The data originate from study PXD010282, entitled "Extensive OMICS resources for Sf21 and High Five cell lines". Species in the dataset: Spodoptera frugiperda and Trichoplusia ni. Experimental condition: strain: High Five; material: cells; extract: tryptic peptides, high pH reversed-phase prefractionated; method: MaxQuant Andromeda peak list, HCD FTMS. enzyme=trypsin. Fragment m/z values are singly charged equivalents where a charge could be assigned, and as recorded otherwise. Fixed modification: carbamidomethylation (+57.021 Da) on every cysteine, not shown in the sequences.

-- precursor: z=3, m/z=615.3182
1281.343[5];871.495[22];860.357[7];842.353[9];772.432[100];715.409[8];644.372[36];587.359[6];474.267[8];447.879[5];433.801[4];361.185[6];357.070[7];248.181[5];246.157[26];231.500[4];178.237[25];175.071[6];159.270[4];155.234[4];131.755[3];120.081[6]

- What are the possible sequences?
  * DSADGIATELVGAGLLDAR 99%

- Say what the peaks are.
  246.157: y2 | 361.185: y3 | 474.267: y4 | 587.359: y5 | 644.372: y6 | 715.409: y7 | 772.432: y8 | 871.495: y9 | 860.357: b9 | 842.353: b9-H2O | 175.071: a2

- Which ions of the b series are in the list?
  b9.